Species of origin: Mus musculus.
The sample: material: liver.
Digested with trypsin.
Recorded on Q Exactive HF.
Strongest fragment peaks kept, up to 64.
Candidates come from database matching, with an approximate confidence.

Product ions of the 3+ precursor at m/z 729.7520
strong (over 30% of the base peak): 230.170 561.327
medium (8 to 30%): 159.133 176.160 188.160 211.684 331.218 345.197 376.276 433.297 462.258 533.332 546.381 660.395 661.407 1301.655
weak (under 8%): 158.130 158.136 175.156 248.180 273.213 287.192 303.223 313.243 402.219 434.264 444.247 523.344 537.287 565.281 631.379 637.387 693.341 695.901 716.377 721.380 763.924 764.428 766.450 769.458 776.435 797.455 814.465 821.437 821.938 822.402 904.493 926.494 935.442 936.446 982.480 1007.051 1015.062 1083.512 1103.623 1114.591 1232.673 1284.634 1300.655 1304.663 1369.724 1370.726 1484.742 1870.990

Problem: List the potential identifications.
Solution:
* [+229.1629]-TMVVHEK[+229.1629]QDDLGK[+229.1629]	firm

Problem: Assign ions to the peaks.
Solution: [(230.170, "cleaved tag"), (303.223, "a1"), (331.218, "b1"), (376.276, "y1"), (433.297, "y2"), (434.264, "a2"), (444.247, "b2-H2O"), (462.258, "b2"), (533.332, "a3"), (546.381, "y3"), (561.327, "b3"), (631.379, "y7(2+)"), (660.395, "b4"), (661.407, "y4"), (695.901, "y8(2+)"), (716.377, "internal K[+229.1629]QDD"), (763.924, "b9(2+)"), (764.428, "y9(2+)"), (769.458, "a5"), (776.435, "y5"), (797.455, "b5"), (821.437, "b10(2+)"), (821.938, "b10(2+) M+1"), (904.493, "y6"), (926.494, "b6")]
Likely also present: [+229.1629]-DGYQQNFK[+229.1629] [z=2] - b2 402.219, y2 523.344, b3 565.281, y3 637.387, b4 693.341, b6 935.442